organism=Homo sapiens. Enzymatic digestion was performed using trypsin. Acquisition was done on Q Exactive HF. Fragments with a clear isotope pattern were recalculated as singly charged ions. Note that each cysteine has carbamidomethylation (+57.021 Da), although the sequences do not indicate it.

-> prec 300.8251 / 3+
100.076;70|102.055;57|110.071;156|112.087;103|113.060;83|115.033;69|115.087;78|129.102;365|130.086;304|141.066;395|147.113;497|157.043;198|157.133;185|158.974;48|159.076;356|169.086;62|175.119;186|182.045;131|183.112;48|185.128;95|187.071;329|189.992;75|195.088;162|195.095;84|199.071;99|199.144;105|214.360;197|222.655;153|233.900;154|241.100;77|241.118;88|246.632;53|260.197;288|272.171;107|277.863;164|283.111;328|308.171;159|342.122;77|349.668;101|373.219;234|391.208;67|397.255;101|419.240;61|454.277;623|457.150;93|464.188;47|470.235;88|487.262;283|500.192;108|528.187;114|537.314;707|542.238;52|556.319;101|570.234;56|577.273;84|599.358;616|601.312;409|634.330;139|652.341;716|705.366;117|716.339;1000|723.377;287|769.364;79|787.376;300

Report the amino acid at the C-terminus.
That is lysine (K).

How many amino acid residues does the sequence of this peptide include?
Peptide length = 8 residues.

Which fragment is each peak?
y1 +K (147.113), y2 +L (260.197), y3 +H (397.255), y4 +G (454.277), y5 +M[Oxidation] (601.312), y6 +D (716.339), y7 +A (787.376), b2 +IA (185.128), y1-H2O (129.102), y1-NH3 (130.086), y5-CH4SO (537.314), y6-CH4SO (652.341), y6-H2O^2+ (349.668), y7-CH4SO (723.377), y7-H2O (769.364), b6-CH4SO (577.273), a2 (157.133), GHL internal (308.171), M[Oxidation]GH internal (342.122), DM[Oxidation]GH internal (457.150), immonium H (110.071)

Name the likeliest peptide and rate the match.
IADM[Oxidation]GHLK
Confidence: firm, 99%